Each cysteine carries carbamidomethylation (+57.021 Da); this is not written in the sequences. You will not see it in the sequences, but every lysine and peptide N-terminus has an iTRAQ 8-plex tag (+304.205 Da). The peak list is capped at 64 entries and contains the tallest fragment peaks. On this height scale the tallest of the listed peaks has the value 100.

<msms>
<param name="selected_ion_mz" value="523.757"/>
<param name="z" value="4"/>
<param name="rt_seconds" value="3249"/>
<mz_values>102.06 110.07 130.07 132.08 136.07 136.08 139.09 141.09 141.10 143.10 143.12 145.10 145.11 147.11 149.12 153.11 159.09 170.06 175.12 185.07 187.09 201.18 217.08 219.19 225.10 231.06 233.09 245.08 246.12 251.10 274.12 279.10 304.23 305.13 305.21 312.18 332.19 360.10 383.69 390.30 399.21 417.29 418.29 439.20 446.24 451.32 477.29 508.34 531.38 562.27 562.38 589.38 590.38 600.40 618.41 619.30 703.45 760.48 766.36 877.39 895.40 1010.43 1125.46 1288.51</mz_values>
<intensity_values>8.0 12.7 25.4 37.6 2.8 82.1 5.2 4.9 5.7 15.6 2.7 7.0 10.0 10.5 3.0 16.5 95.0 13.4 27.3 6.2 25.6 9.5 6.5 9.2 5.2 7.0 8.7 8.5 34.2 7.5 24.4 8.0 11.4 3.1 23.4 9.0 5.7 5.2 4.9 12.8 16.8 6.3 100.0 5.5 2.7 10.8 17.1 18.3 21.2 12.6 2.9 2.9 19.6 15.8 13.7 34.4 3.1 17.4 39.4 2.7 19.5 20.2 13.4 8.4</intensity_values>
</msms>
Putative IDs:
#1 LISWYDN(deam)EFGYSHR: 0.99
Mods: deamidation on N7
Bond coverage: 13 of 13
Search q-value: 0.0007
From protein: glyceraldehyde-3-phosphate dehydrogenase (phosphorylating) (Q8AY85)
Measured neutral mass: 2090.999 Da
Residues the ladder does not order: none
Ions assigned:
175.12	y1
312.18	y2
399.21	y3
562.27	y4
619.30	y5
766.36	y6
383.69	y6^2
895.40	y7
1010.43	y8
1125.46	y9
1288.51	y10
418.29	b1
531.38	b2
618.41	b3
877.39	y7-18
439.20	y7-18^2
600.40	b3-18
390.30	a1
217.08	internal N(deam)E-28
225.10	internal SH
231.06	internal DN(deam)
233.09	internal YS-18
245.08	internal N(deam)E
246.12	internal SW-28
251.10	internal YS
274.12	internal SW
279.10	internal YD
360.10	internal DN(deam)E
102.06	imm E
110.07	imm H
136.08	imm Y
159.09	imm W

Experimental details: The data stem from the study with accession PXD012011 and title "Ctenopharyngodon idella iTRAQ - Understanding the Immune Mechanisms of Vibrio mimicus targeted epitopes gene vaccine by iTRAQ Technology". Organism: Ctenopharyngodon idella. Proteolysis: trypsin. Acquisition was done on Q Exactive.